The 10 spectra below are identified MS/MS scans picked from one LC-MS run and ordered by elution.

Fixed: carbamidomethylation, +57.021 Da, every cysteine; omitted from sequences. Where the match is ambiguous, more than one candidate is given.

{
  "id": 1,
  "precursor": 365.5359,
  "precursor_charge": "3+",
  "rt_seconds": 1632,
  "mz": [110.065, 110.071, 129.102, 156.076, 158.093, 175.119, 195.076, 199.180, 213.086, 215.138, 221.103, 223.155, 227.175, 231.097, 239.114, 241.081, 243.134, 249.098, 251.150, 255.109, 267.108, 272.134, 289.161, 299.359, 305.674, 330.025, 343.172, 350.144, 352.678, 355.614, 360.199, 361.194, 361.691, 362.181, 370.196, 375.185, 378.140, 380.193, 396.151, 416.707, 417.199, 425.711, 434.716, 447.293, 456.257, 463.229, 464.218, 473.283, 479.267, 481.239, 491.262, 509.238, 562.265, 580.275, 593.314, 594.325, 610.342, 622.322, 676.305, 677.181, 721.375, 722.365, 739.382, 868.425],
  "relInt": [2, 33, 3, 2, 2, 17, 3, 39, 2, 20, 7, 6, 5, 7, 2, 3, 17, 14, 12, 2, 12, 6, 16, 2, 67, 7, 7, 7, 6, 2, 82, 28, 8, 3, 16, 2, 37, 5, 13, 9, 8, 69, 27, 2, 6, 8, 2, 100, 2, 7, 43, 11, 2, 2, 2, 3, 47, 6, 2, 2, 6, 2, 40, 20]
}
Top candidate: IIEEHLANR
Match probability: 99%
Protein's organism: Homo sapiens
Assigned peaks: 473.283 (y4), 360.199 (y3), 425.711 (y7-H2O(2+)), 305.674 (y5(2+)), 610.342 (y5), 491.262 (y8(2+)), 739.382 (y6), 199.180 (a2), 378.140 (int EEH-H2O), 110.071 (immonium H), 361.194 (y6-H2O(2+)), 434.716 (y7(2+)), 868.425 (y7), 215.138 (int IE-CO), 175.119 (y1), 243.134 (int IE), 289.161 (y2), 370.196 (y6(2+)), 249.098 (int EH-H2O), 396.151 (int EEH), 251.150 (int HL), 267.108 (int EH), 509.238 (int IEEH), 343.172 (y3-NH3), 272.134 (y2-NH3), 456.257 (y4-NH3), 721.375 (y6-H2O), 223.155 (int HL-CO), 622.322 (b5), 380.193 (int EHL), 227.175 (b2), 594.325 (a5), 362.181 (int EHL-H2O), 158.093 (y1-NH3), 593.314 (y5-NH3), 239.114 (int EH-CO)

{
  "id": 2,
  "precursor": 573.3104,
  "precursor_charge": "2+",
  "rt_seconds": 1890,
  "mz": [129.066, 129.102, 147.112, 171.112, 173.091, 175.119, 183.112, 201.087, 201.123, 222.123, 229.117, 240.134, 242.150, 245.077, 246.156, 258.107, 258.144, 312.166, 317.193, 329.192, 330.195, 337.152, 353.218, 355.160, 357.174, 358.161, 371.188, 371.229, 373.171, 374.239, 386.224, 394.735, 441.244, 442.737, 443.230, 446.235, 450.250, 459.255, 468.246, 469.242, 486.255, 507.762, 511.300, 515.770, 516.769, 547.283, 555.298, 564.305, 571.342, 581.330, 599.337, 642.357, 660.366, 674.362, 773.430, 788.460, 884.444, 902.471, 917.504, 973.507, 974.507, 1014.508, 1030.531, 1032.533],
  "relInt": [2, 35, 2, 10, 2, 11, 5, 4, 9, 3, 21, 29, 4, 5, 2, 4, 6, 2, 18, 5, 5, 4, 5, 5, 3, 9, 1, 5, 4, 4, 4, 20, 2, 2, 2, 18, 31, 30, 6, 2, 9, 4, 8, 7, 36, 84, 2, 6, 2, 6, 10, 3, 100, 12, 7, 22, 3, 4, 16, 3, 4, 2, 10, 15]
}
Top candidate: IDEKLTEAAR
Match probability: 99%
Protein's organism: Homo sapiens
Assigned peaks: 660.366 (y6), 547.283 (y5), 516.769 (y9(2+)), 450.250 (y8-H2O(2+)), 459.255 (y8(2+)), 240.134 (int EK-H2O), 788.460 (y7), 229.117 (b2), 394.735 (y7(2+)), 446.235 (y4), 317.193 (y3), 917.504 (y8), 1032.533 (y9), 175.119 (y1), 599.337 (b5), 486.255 (b4), 358.161 (b3), 201.123 (a2), 581.330 (b5-H2O), 564.305 (prec-H2O(2+)), 258.144 (int EK), 468.246 (b4-H2O), 245.077 (int DE), 371.229 (int EKL), 353.218 (int EKL-H2O), 355.160 (int DEK-H2O), 507.762 (y9-H2O(2+)), 373.171 (int DEK), 201.087 (int EA), 386.224 (y7-NH3(2+)), 642.357 (y6-H2O), 173.091 (int EA-CO), 246.156 (y2), 571.342 (a5)

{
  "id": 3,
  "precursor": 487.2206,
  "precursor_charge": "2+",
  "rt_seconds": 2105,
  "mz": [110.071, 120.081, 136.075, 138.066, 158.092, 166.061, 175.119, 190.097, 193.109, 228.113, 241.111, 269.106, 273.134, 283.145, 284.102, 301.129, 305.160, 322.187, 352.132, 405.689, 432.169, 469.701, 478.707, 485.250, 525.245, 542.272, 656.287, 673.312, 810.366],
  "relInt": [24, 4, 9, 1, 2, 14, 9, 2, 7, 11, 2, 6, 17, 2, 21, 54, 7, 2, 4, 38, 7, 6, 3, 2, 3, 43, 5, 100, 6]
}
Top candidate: YHMGYFR
Match probability: 99%
Protein's organism: Homo sapiens
Assigned peaks: 673.312 (y5), 301.129 (b2), 542.272 (y4), 405.689 (y6(2+)), 110.071 (immonium H), 273.134 (a2), 136.075 (immonium Y), 175.119 (y1), 305.160 (y2-NH3), 432.169 (b3), 269.106 (int HM), 810.366 (y6), 656.287 (y5-NH3), 352.132 (int MGY), 120.081 (immonium F), 478.707 (prec-NH3(2+)), 525.245 (y4-NH3), 485.250 (y3), 158.092 (y1-NH3), 322.187 (y2), 241.111 (int HM-CO)

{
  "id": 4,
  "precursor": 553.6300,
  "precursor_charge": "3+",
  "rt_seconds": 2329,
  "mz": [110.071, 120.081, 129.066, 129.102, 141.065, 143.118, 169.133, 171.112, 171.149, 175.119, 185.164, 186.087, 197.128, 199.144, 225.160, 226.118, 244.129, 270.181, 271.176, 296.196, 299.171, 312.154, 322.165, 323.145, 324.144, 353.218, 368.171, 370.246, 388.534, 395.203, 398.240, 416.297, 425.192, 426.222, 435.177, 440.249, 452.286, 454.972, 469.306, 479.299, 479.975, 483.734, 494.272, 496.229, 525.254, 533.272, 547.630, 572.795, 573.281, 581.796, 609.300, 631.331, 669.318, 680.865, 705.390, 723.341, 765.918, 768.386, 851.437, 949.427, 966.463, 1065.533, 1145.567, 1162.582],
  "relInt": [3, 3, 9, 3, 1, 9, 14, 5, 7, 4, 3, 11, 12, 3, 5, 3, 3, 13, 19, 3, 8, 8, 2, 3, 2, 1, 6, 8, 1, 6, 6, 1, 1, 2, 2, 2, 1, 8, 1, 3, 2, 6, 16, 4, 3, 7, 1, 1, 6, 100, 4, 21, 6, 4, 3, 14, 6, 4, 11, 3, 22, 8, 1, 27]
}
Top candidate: GAGLVVPVDKNDVGYR
Match probability: 90%
Protein's organism: Homo sapiens
Assigned peaks: 581.796 (y10(2+)), 1162.582 (y10), 966.463 (y8), 631.331 (y11(2+)), 271.176 (a4), 494.272 (y4), 169.133 (int VP-CO), 723.341 (y6), 270.181 (int GLV), 197.128 (int VP), 186.087 (b3), 851.437 (y7), 129.066 (b2), 143.118 (int GL-CO), 1065.533 (y9), 370.246 (a5), 312.154 (int PVD), 299.171 (b4), 171.149 (int VV-CO), 533.272 (y9(2+)), 669.318 (int PVDKND), 395.203 (y3), 765.918 (y14(2+)), 573.281 (y10-NH3(2+)), 398.240 (b5), 483.734 (y8(2+)), 171.112 (int GL), 609.300 (y5), 680.865 (y12(2+)), 175.119 (y1), 479.299 (b6-H2O), 296.196 (int VVP), 199.144 (int VV), 244.129 (int DK), 440.249 (int PVDK), 426.222 (y7(2+)), 572.795 (y10-H2O(2+)), 547.630 (prec-H2O(3+)), 1145.567 (y10-NH3)

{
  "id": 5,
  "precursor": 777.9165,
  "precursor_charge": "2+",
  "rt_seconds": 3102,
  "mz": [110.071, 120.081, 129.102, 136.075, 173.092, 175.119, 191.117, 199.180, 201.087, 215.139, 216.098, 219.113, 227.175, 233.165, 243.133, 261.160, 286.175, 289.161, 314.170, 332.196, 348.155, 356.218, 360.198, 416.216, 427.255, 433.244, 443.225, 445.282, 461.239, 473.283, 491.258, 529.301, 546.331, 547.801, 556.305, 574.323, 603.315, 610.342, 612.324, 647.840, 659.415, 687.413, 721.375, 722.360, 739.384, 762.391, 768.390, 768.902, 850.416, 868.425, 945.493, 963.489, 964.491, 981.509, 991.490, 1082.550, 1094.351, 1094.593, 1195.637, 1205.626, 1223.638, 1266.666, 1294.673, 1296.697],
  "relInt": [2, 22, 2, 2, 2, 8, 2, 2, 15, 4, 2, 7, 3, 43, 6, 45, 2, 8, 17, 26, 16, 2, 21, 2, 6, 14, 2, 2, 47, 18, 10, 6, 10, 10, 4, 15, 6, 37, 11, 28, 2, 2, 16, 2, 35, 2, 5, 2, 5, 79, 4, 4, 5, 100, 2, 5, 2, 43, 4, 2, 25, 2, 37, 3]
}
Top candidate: LFAEIIEEHLANR
Match probability: 99%
Protein's organism: Homo sapiens
Assigned peaks: 981.509 (y8), 868.425 (y7), 461.239 (b4), 261.160 (b2), 1094.593 (y9), 233.165 (a2), 610.342 (y5), 1294.673 (y11), 739.384 (y6), 647.840 (y11(2+)), 332.196 (b3), 1223.638 (y10), 120.081 (immonium F), 360.198 (y3), 473.283 (y4), 314.170 (int AEI), 721.375 (y12(2+)), 348.155 (int FAE), 201.087 (int AE), 574.323 (b5), 433.244 (a4), 612.324 (y10(2+)), 546.331 (a5), 547.801 (y9(2+)), 491.258 (y8(2+)), 175.119 (y1), 289.161 (y2), 219.113 (int FA), 603.315 (y10-H2O(2+)), 427.255 (int AEII), 243.133 (int EI), 1082.550 (b9), 850.416 (y7-H2O), 964.491 (y8-NH3), 1195.637 (b10), 215.139 (int EI-CO), 945.493 (b8), 227.175 (int II), 199.180 (int II-CO), 110.071 (immonium H), 443.225 (b4-H2O), 191.117 (int FA-CO), 722.360 (y6-NH3), 173.092 (int AE-CO), 1205.626 (y10-H2O), 356.218 (int EII), 1266.666 (b11), 687.413 (b6), 659.415 (a6)

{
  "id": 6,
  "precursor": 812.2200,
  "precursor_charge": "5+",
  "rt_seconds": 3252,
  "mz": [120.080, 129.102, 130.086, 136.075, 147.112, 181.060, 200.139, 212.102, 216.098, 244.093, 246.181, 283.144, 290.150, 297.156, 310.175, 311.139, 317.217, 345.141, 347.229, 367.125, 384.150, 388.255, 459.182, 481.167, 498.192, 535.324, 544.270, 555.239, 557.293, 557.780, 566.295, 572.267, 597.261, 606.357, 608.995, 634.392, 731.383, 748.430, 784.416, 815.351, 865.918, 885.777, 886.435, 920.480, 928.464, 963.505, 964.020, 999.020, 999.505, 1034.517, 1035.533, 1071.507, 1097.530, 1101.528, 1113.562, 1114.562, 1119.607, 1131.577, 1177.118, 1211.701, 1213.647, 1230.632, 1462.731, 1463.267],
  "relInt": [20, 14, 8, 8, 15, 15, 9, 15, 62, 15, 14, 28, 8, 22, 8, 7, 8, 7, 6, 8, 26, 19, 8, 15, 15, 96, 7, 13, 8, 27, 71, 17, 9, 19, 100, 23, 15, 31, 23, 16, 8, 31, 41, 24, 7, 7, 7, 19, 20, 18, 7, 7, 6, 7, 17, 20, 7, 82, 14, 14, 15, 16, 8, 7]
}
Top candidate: ISDRDSPDELPVYVGINEAKKNCIIVPNGDNVFAAVK
Match probability: 90%
Protein's organism: Homo sapiens
Assigned peaks: 535.324 (y5), 1131.577 (y11), 566.295 (y11(2+)), 216.098 (int NE-CO), 748.430 (y7), 557.780 (y11-NH3(2+)), 384.150 (int PNGD), 920.480 (y9), 634.392 (y6), 120.080 (immonium F), 1114.562 (y11-NH3), 388.255 (y4), 1034.517 (y10), 1113.562 (y11-H2O), 1230.632 (y12), 244.093 (int NE), 147.112 (y1), 498.192 (int PNGDN), 212.102 (int PN), 129.102 (y1-H2O), 246.181 (y2), 200.139 (int AK), 597.261 (int PNGDNV), 557.293 (y11-H2O(2+)), 290.150 (int FAA), 136.075 (immonium Y), 130.086 (y1-NH3), 317.217 (y3)

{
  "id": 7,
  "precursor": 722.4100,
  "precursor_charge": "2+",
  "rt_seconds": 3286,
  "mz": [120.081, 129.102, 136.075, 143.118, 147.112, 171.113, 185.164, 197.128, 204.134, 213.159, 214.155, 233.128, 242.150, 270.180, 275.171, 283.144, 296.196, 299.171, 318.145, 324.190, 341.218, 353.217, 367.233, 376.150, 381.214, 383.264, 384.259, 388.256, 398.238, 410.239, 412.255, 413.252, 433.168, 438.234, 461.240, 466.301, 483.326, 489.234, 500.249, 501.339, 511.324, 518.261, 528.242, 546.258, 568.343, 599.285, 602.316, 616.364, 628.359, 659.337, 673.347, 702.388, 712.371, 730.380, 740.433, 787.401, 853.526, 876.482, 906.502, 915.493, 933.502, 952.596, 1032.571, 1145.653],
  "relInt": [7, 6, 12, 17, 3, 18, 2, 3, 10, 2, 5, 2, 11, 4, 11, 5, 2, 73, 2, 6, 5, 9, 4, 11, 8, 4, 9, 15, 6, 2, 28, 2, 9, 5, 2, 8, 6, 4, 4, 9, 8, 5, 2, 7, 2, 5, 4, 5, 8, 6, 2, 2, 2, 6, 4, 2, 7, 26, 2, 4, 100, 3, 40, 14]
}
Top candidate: GLQLVGPYDILAGK
Match probability: 90%
Protein's organism: Homo sapiens
Assigned peaks: 933.502 (y9), 299.171 (b3), 1032.571 (y10), 412.255 (b4), 876.482 (y8), 171.113 (b2), 143.118 (a2), 388.256 (y4), 1145.653 (y11), 136.075 (immonium Y), 242.150 (int LQ), 376.150 (int PYD), 275.171 (y3), 204.134 (y2), 433.168 (int GPYD), 501.339 (y5), 384.259 (a4), 381.214 (y7-H2O(2+)), 511.324 (b5), 628.359 (y12-H2O(2+)), 398.238 (int QLVG), 129.102 (y1-H2O), 483.326 (a5), 214.155 (int LQ-CO), 341.218 (int QLV), 616.364 (y6), 602.316 (int PYDIL), 489.234 (int PYDI), 367.233 (int LVGP), 270.180 (int LVG), 915.493 (y9-H2O), 147.112 (y1), 318.145 (int GPY), 568.343 (b6), 213.159 (int LV), 185.164 (int LV-CO)

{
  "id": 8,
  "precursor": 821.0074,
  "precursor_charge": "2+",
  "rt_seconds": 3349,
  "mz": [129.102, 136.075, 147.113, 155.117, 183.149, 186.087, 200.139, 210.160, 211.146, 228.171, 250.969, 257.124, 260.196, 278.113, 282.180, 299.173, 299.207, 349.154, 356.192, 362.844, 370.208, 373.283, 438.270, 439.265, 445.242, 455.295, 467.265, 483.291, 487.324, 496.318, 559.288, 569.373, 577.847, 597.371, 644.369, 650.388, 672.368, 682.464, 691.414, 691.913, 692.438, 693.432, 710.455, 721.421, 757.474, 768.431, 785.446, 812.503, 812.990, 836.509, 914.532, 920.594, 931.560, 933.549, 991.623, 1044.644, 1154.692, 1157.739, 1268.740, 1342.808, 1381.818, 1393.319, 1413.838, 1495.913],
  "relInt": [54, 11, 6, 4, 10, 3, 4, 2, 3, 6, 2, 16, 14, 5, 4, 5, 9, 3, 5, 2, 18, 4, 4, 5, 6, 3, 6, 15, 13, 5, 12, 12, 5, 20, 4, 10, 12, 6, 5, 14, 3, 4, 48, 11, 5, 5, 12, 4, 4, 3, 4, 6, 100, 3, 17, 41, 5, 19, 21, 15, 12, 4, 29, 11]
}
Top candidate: KVAGQLLPLAYNLLK
Match probability: 99%
Assigned peaks: 931.560 (y8), 129.102 (y1-H2O), 710.455 (b7), 1044.644 (y9), 1413.838 (y13), 1268.740 (b12), 597.371 (b6), 1157.739 (y10), 370.208 (int AGQL), 991.623 (b10), 257.124 (int AGQ), 1342.808 (y12), 260.196 (y2), 487.324 (y4), 569.373 (a6), 672.368 (int PLAYNL), 559.288 (int PLAYN), 1381.818 (b13), 136.075 (immonium Y), 721.421 (y6), 650.388 (y5), 299.207 (b3), 228.171 (b2), 147.113 (y1), 920.594 (b9), 682.464 (a7), 445.242 (int PLAY), 467.265 (b5-NH3), 691.414 (b13(2+)), 278.113 (int YN), 577.847 (b11(2+)), 1154.692 (b11), 496.318 (b10(2+)), 356.192 (int VAGQ), 299.173 (int GQL), 282.180 (b3-NH3), 914.532 (y8-NH3), 693.432 (b7-NH3), 373.283 (y3), 211.146 (b2-NH3), 186.087 (int GQ), 210.160 (b2-H2O)

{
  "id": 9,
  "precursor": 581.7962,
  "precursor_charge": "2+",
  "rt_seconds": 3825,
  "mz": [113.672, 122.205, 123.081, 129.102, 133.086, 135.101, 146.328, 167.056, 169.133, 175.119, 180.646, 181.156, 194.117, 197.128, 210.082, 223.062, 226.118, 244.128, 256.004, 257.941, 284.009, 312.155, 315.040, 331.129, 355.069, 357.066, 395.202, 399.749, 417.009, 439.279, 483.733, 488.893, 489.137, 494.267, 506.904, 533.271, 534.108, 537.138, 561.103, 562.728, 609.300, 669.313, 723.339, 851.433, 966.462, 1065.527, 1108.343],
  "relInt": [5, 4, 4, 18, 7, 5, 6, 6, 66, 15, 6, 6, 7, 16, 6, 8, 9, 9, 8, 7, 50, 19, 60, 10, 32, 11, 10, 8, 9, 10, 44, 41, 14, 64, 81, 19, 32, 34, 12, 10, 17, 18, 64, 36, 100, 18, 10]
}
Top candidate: PVDKNDVGYR
Match probability: 99%
Protein's organism: Homo sapiens
Assigned peaks: 966.462 (y8), 169.133 (a2), 494.267 (y4), 723.339 (y6), 483.733 (y8(2+)), 851.433 (y7), 312.155 (b3), 533.271 (y9(2+)), 669.313 (b6), 1065.527 (y9), 609.300 (y5), 197.128 (b2), 175.119 (y1), 395.202 (y3), 244.128 (int DK)

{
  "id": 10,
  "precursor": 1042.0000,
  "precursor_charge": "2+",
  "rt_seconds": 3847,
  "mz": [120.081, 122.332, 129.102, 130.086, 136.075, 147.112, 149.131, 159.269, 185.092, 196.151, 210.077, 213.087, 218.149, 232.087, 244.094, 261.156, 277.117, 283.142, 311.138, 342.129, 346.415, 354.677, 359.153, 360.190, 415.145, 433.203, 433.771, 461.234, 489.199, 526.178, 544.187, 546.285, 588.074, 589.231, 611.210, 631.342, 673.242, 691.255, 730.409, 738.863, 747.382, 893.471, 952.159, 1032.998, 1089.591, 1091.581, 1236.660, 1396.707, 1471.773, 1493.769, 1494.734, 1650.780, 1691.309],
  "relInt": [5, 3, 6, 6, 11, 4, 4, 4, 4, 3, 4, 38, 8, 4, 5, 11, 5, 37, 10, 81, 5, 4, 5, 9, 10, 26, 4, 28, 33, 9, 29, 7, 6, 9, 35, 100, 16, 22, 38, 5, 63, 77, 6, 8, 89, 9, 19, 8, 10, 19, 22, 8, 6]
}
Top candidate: FRDSPDEFPVYVGINEAK
Match probability: 90%
Protein's organism: Homo sapiens
Assigned peaks: 631.342 (y6), 1089.591 (y10), 342.129 (int PDE), 893.471 (y8), 730.409 (y7), 489.199 (int PDEF), 461.234 (y4), 1236.660 (y11), 136.075 (immonium Y), 415.145 (int DSPD), 360.190 (int PVY), 1032.998 (prec-H2O(2+)), 218.149 (y2), 129.102 (y1-H2O), 130.086 (y1-NH3), 120.081 (immonium F), 147.112 (y1)

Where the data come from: In terms of species, the sample is from Homo sapiens. MS2 fragmentation method: HCD.